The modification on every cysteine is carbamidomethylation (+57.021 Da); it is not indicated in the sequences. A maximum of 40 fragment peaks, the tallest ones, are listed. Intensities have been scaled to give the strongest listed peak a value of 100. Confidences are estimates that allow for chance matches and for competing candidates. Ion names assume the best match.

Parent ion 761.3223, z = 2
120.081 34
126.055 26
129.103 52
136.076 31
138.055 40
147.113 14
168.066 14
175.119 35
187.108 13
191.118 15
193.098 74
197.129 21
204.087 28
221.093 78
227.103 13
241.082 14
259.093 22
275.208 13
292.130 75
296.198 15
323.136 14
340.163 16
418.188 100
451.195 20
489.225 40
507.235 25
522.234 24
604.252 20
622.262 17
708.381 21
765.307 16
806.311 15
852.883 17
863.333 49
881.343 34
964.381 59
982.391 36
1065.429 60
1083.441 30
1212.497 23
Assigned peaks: 175.119 = y1 +R, 507.235 = y4 +ATC, 622.262 = y5 +D, 881.343 = y8 +GSD, 982.391 = y9 +T, 1083.441 = y10 +T, 221.093 = b2 +GY, 292.130 = b3 +A, 418.188 = y3-H2O, 489.225 = y4-H2O, 604.252 = y5-H2O, 806.311 = y7-H2O, 863.333 = y8-H2O, 964.381 = y9-H2O, 1065.429 = y10-H2O, 1212.497 = y11-H2O, 522.234 = b5-H2O, 193.098 = a2, 120.081 = Imm-F, 136.076 = Imm-Y
Best candidate: GYAFTTGSDDATCR (very high)
Elemental formula: C62H92N18O25S
Precursor error: +6.5 ppm
Share of listed intensity explained: 68%
Measured neutral mass: 1520.630 Da

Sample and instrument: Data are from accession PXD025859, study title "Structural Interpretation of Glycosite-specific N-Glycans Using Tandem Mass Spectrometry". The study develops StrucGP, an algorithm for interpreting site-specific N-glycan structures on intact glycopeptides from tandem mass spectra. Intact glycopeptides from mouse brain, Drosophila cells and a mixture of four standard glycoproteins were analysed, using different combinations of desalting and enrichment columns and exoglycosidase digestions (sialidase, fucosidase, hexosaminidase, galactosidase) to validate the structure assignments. Conditions of this sample: organism: Mus musculus; material: brain; treatment: sialidase. The peptides result from digestion with trypsin. Fragmentation: HCD; instrument: Orbitrap Fusion Lumos.